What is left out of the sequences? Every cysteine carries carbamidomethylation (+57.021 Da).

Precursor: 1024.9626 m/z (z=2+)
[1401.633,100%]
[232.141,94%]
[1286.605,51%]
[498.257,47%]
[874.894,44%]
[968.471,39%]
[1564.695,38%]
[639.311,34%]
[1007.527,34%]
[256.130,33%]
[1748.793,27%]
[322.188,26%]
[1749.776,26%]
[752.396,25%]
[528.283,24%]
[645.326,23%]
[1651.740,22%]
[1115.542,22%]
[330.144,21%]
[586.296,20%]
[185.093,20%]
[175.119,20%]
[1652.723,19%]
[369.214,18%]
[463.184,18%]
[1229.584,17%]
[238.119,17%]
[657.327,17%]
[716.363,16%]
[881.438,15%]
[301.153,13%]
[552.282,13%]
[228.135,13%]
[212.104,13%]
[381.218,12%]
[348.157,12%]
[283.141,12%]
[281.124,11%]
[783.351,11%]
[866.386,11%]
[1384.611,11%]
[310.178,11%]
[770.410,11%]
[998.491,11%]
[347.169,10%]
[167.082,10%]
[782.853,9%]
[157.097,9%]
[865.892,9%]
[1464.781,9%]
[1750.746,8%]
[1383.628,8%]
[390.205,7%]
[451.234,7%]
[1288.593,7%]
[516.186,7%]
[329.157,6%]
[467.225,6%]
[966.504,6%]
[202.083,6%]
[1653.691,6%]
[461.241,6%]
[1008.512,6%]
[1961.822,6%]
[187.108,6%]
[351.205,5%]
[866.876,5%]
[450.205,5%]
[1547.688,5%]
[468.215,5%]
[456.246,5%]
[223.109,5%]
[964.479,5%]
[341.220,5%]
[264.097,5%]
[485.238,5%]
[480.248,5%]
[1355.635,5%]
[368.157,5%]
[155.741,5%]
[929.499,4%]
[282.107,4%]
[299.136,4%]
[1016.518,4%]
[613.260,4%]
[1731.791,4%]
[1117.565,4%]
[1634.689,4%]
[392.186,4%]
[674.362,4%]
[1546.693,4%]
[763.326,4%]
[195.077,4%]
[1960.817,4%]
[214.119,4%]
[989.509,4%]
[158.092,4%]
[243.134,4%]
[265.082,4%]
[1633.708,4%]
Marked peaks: 1401.63 (y12), 1286.61 (y11), 874.89 (y15++), 968.47 (y8), 1564.70 (y13), 639.31 (y5), 1748.79 (y15), 322.19 (y2), 752.40 (y6), 1651.74 (y14), 1115.54 (y9), 330.14 (internal PSY-H2O), 185.09 (internal PS), 175.12 (y1), 463.18 (internal PSYN[Deamidated]), 1229.58 (y10), 881.44 (y7), 301.15 (b3), 552.28 (y4), 212.10 (internal NP), 348.16 (internal PSY), 283.14 (b3-H2O), 281.12 (internal SNP-H2O), 783.35 (y13++ iso1), 866.39 (y15-NH3++), 1384.61 (y12-NH3), 167.08 (internal PS-H2O), 782.85 (y13++), 157.10 (internal PS-CO), 865.89 (y15-H2O++), 1383.63 (y12-H2O), 451.23 (y3), 467.23 (b5-H2O), 202.08 (internal SN), 187.11 (b2), 1547.69 (y13-H2O iso1), 468.22 (b5-NH3), 485.24 (b5), 299.14 (internal SNP), 1634.69 (y14-NH3), 1546.69 (y13-H2O), 763.33 (b7), 158.09 (y1-NH3), 243.13 (internal EL), 1633.71 (y14-H2O)
Interpretation: VSNPSYN[Deamidated]GNFSELSTEFR
Reliability: very strong, 99%
Precursor error: -0.8 ppm
Intensity explained: 54%
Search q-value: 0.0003
Protein: GB1/RHD3-type G domain-containing protein (101737960, A0A8R2ANI8)
Taxon: Bombyx mori
Residues the ladder does not order: V1-S2

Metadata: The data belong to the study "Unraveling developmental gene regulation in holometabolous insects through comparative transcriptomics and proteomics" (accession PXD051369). The biological material was derived from Bombyx mori. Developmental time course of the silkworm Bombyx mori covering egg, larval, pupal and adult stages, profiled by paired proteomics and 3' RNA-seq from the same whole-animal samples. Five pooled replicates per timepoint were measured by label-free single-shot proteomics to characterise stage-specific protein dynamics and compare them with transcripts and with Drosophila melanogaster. Sample conditions: material: whole animal; time: pupa, day 3 post-pupation; stage: pupa. Digestion protease: trypsin. Mass spectrometer Orbitrap Exploris 480, fragmentation HCD.